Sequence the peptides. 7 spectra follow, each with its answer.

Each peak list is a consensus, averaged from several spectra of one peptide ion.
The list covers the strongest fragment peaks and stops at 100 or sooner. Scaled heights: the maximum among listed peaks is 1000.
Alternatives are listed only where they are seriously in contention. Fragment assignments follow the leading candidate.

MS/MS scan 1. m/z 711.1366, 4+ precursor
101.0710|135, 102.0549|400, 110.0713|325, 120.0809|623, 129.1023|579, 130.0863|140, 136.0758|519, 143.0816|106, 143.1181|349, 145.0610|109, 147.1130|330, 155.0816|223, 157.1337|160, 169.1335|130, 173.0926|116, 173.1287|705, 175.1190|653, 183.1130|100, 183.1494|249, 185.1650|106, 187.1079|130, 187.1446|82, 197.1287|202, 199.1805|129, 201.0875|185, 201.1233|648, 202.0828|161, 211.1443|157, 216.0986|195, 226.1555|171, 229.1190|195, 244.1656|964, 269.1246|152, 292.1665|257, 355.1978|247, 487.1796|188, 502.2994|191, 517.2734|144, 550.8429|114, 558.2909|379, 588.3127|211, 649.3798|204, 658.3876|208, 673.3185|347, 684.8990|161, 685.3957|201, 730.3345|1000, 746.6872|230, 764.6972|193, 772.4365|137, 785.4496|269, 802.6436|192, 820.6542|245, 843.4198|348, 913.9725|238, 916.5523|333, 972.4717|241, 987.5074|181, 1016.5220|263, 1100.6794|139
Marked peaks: 147.1130 is y1 +K, 244.1656 is y2 +P, 187.1079 is y3^2+ +E, 558.2909 is y5 +GQ, 673.3185 is y6 +N(+0.98), 730.3345 is y7 +G, 843.4198 is y8 +L, 972.4717 is y9 +E, 201.1233 is b2 +TV, 916.5523 is b8, 1100.6794 is b10 +LA, 550.8429 is b10^2+, 658.3876 is b12^2+ +NT, 129.1023 is y1-18, 130.0863 is y1-17, 226.1555 is y2-18, 355.1978 is y3-18, 183.1130 is b2-18, 685.3957 is b6-17, 785.4496 is b7-18, 649.3798 is b12-18^2+, 684.8990 is b13-18^2+, 173.1287 is a2, 143.0816 is internal AA, 155.0816 is internal TA-18, 173.0926 is internal TA, 183.1494 is internal PI-28, 201.0875 is internal AE, 211.1443 is internal PI, 216.0986 is internal NT, 229.1190 is internal VE, 292.1665 is internal YK, 502.2994 is internal YKPI, 101.0710 is Q immonium, 102.0549 is E immonium, 136.0758 is Y immonium
Likeliest peptide: TVYKPITLLANTAAEIAVELGN(+0.98)GQEPK [0.90]

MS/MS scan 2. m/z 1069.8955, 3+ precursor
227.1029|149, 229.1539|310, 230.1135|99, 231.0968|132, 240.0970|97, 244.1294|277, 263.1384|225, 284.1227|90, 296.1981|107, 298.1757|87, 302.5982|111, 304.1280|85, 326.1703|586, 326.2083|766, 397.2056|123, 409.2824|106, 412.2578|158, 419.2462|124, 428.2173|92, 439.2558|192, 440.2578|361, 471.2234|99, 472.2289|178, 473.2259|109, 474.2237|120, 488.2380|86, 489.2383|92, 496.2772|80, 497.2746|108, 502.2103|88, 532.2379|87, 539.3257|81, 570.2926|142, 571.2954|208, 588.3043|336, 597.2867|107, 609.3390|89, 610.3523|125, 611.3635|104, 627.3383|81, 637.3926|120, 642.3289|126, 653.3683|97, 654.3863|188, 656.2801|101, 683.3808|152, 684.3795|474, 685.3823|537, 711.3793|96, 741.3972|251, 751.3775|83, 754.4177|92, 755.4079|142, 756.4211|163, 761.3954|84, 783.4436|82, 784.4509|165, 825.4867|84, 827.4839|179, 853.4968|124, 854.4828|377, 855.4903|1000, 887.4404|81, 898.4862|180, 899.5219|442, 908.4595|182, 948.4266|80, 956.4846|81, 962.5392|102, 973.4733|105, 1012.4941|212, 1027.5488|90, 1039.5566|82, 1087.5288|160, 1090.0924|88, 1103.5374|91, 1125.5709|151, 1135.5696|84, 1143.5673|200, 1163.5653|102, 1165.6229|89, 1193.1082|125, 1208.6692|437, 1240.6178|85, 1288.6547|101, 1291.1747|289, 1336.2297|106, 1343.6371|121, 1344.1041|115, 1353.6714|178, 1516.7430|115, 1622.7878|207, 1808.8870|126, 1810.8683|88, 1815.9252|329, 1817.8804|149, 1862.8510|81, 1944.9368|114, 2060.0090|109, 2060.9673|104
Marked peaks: 419.2462 is y3 +LMR, 761.3954 is y6 +QVD, 898.4862 is y7 +H, 1012.4941 is y8 +N, 1125.5709 is y9 +I, 1240.6178 is y10 +D, 1353.6714 is y11 +L, 1516.7430 is y12 +Y, 1815.9252 is y15 +PTT, 908.4595 is y15^2+, 1944.9368 is y16 +E, 2060.0090 is y17 +D, 1143.5673 is y19^2+ +LL, 1193.1082 is y20^2+ +V, 1291.1747 is y22^2+ +PV, 412.2578 is b4, 627.3383 is b6 +NT, 609.3390 is b6-18
Likeliest peptide: VLAQNTPVVLLDEPTTYLDINHQVDLMR [0.99]

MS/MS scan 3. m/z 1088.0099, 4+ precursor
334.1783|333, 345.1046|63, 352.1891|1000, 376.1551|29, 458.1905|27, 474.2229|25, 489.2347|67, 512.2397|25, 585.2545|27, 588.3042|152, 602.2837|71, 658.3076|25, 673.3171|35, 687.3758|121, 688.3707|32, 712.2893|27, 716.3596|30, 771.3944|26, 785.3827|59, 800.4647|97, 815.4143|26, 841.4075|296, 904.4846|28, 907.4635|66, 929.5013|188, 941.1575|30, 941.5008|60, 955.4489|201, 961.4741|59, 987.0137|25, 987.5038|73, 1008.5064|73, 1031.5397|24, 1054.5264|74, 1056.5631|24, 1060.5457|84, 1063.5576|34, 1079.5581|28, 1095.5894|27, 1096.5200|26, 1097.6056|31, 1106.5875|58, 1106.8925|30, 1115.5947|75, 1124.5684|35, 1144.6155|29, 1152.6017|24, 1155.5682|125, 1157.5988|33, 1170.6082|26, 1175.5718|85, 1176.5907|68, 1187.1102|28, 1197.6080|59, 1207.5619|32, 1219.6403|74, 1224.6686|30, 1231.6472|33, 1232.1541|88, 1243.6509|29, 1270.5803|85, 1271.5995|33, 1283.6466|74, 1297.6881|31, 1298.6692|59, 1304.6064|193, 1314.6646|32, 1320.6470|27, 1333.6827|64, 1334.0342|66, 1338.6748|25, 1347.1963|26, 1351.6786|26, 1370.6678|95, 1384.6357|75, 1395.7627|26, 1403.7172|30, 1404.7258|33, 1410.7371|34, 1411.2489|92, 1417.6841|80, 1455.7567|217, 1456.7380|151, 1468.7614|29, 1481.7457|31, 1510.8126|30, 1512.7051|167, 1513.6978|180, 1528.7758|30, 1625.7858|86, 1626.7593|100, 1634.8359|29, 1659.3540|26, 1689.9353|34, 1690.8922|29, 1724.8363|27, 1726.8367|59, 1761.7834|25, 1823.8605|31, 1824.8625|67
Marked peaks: 474.2229 is y4, 602.2837 is y5 +Q, 673.3171 is y6 +A, 841.4075 is y8 +PA, 955.4489 is y9 +N, 1054.5264 is y10 +V, 1155.5682 is y11 +T, 1270.5803 is y12 +D, 1384.6357 is y13 +N, 1512.7051 is y15 +GA, 1625.7858 is y16 +I, 1724.8363 is y17 +V, 588.3042 is b5, 687.3758 is b6 +V, 800.4647 is b7 +L, 929.5013 is b8 +E, 1060.5457 is b9 +M, 1175.5718 is b10 +D, 1304.6064 is b11 +E, 1417.6841 is b12 +I, 585.2545 is y5-17, 1176.5907 is y23-17^2+, 376.1551 is internal PYD, 489.2347 is internal PYDI, 688.3707 is b6 isotope, 1271.5995 is y12 isotope, 1513.6978 is y15 isotope
Likeliest peptide: VPYDIVLEMDEIN(+0.98)DDFADTDTVLVIGANDTVNPAAQDDPK [0.90] / VPYDIVLEMDEINDDFADTDTVLVIGAN(+0.98)DTVNPAAQDDPK [0.05]
Same sequence; the site is what is uncertain.

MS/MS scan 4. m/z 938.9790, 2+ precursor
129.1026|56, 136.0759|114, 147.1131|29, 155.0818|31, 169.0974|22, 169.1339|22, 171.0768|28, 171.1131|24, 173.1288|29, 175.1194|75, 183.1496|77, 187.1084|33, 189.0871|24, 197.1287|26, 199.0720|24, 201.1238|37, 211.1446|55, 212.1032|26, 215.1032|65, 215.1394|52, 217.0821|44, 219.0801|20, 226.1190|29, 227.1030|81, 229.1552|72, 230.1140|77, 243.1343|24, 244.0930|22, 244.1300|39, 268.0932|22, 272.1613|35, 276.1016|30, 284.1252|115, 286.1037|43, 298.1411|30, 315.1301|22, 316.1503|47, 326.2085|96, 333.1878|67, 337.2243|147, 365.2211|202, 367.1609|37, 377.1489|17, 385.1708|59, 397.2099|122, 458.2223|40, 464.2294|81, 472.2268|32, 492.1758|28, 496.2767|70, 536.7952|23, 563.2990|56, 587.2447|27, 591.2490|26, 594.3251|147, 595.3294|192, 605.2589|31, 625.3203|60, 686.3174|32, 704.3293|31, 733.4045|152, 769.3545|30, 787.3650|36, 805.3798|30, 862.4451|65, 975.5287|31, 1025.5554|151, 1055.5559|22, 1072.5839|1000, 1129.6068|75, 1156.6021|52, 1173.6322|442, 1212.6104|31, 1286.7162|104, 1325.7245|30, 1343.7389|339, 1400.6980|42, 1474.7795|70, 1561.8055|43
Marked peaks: 175.1194 is y1 +R, 333.1878 is y3 +GT, 464.2294 is y4 +M, 563.2990 is y5 +V, 733.4045 is y7 +GL, 862.4451 is y8 +E, 975.5287 is y9 +L, 1072.5839 is y10 +P, 536.7952 is y10^2+, 1173.6322 is y11 +T, 1286.7162 is y12 +L, 1343.7389 is y13 +G, 1474.7795 is y14 +M, 1561.8055 is y15 +S, 215.1032 is b2 +VD, 316.1503 is b3 +T, 591.2490 is b6 +SMG, 704.3293 is b7 +L, 805.3798 is b8 +T, 1055.5559 is y10-17, 1156.6021 is y11-17, 1325.7245 is y13-18, 298.1411 is b3-18, 385.1708 is b4-18, 686.3174 is b7-18, 787.3650 is b8-18, 187.1084 is a2, 171.0768 is internal TS-18, 171.1131 is internal GL, 183.1496 is internal PL-28, 189.0871 is internal TS, 197.1287 is internal LT-18, 199.0720 is internal DT-18, 211.1446 is internal PL, 215.1394 is internal LT, 217.0821 is internal DT, 219.0801 is internal SM, 243.1343 is internal LE, 272.1613 is internal GLT, 276.1016 is internal SMG, 377.1489 is internal TSMG, 397.2099 is internal PLEG
Likeliest peptide: VDTSMGLTPLEGLVMGTR [0.99]

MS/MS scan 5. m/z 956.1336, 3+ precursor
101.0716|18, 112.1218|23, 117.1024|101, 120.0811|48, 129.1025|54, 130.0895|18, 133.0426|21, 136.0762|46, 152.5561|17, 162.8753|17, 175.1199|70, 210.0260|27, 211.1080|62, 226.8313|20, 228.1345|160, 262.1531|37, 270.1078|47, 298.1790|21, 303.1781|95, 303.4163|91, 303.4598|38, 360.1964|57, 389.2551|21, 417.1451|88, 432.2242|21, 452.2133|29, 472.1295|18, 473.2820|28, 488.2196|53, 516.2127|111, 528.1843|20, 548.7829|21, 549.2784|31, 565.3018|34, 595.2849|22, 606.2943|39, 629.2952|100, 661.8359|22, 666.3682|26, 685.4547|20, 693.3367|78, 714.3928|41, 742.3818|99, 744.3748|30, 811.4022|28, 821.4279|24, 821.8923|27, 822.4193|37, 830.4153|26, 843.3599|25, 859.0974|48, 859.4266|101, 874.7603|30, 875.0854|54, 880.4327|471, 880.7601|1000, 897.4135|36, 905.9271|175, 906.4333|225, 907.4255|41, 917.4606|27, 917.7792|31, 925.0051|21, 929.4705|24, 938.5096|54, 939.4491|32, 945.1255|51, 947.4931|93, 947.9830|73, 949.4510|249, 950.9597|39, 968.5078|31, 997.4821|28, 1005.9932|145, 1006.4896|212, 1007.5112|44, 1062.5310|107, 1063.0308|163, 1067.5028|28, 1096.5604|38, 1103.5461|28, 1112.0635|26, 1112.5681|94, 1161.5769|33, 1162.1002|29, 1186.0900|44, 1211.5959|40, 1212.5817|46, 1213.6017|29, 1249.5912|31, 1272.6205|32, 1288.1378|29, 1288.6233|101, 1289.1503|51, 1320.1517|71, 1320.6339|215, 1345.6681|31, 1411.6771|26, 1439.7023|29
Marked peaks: 175.1199 is y1 +R, 303.1781 is y2 +Q, 432.2242 is y3 +E, 693.3367 is y5 +NF, 821.4279 is y6 +K, 968.5078 is y7 +F, 1096.5604 is y8 +Q, 548.7829 is y8^2+, 1211.5959 is y9 +D, 606.2943 is y9^2+, 1411.6771 is y11 +SL, 821.8923 is y13^2+ +C(+57.02)A, 905.9271 is y15^2+ +PA, 949.4510 is y16^2+ +S, 1005.9932 is y17^2+ +L, 1062.5310 is y18^2+ +L, 1112.0635 is y19^2+ +V, 1320.1517 is y23^2+, 880.4327 is y23^3+, 228.1345 is b2 +VQ, 897.4135 is y15-17^2+, 997.4821 is y17-17^2+, 1103.5461 is y19-17^2+, 1288.1378 is y23-64^2+, 211.1080 is b2-17, 270.1078 is internal PGD, 298.1790 is internal LSP, 360.1964 is internal M(+15.99)VL, 417.1451 is internal PGDM(+15.99), 473.2820 is internal M(+15.99)VLL, 516.2127 is internal PGDM(+15.99)V, 629.2952 is internal PGDM(+15.99)VL, 101.0716 is Q immonium, 120.0811 is F immonium, 133.0426 is C(cam) immonium, 880.7601 is y23^3+ isotope, 906.4333 is y15^2+ isotope, 1006.4896 is y17^2+ isotope, 1063.0308 is y18^2+ isotope, 1212.5817 is y9 isotope, 1213.6017 is y9 2nd isotope, 1320.6339 is y23^2+ isotope
Likeliest peptide: VQPGDM(+15.99)VLLSPAC(+57.02)ASLDQFKNFEQR [0.99]

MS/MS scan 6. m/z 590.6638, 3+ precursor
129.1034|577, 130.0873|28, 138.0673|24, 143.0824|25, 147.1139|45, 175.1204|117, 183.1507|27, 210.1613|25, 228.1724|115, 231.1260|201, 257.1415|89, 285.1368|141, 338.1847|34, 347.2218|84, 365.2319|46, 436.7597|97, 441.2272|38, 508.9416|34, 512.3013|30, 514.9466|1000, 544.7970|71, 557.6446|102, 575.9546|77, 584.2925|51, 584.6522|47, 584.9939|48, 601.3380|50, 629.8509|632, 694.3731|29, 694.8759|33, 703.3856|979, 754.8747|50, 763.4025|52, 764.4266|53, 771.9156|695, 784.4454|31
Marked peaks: 175.1204 is y1 +R, 436.7597 is y8^2+, 544.7970 is y10^2+ +SE, 601.3380 is y11^2+ +L, 629.8509 is y12^2+ +G, 703.3856 is y13^2+ +F, 771.9156 is y14^2+ +H, 514.9466 is y14^3+, 557.6446 is y15^3+ +K, 228.1724 is b2 +VK, 365.2319 is b3 +H, 512.3013 is b4 +F, 784.4454 is y7-17, 694.8759 is y13-17^2+, 763.4025 is y14-17^2+, 210.1613 is b2-18, 347.2218 is b3-18, 584.9939 is precursor-17^3+, 257.1415 is internal HF-28, 285.1368 is internal HF
Likeliest peptide: VKHFGLSEAGAQTIRR [0.90]

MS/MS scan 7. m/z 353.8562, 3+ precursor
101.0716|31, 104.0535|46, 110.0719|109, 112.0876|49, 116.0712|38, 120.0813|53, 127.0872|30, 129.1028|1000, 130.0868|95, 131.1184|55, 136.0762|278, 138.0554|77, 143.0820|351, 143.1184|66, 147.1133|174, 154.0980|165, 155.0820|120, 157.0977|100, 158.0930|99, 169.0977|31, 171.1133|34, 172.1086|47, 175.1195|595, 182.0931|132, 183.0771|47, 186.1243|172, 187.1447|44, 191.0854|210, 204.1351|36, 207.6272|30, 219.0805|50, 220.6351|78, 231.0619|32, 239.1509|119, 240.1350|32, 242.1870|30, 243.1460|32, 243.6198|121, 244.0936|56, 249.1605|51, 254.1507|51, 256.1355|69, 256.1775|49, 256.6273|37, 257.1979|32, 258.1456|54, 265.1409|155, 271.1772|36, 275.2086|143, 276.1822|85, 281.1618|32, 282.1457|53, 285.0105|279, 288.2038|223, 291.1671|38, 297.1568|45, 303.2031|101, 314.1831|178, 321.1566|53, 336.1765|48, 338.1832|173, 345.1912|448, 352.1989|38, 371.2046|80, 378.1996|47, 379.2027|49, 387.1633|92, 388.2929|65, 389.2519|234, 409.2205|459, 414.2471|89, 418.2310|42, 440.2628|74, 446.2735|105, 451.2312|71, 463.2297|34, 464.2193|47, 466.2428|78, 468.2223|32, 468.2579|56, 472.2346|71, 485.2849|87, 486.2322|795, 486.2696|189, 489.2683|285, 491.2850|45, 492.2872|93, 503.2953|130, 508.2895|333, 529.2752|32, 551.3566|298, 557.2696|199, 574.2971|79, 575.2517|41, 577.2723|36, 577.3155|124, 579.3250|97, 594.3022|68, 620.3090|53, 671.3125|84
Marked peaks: 175.1195 is y1 +R, 288.2038 is y2 +L, 389.2519 is y3 +T, 503.2953 is y4 +N, 256.1775 is b2 +VR, 371.2046 is b3 +D, 486.2322 is b4 +D, 243.6198 is b4^2+, 557.2696 is b5 +A, 671.3125 is b6 +N, 158.0930 is y1-17, 271.1772 is y2-17, 186.1243 is y3-18^2+, 485.2849 is y4-18, 486.2696 is y4-17, 243.1460 is y4-18^2+, 336.1765 is y6-18^2+, 472.2346 is y8-17^2+, 239.1509 is b2-17, 120.0813 is b2-17^2+, 468.2223 is b4-18, 529.2752 is a5, 387.1633 is internal RDD, 112.0876 is R-17 immonium
Likeliest peptide: VRDDANTLR [0.99]

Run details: The analysed material came from Escherichia coli. Fragmentation used: HCD.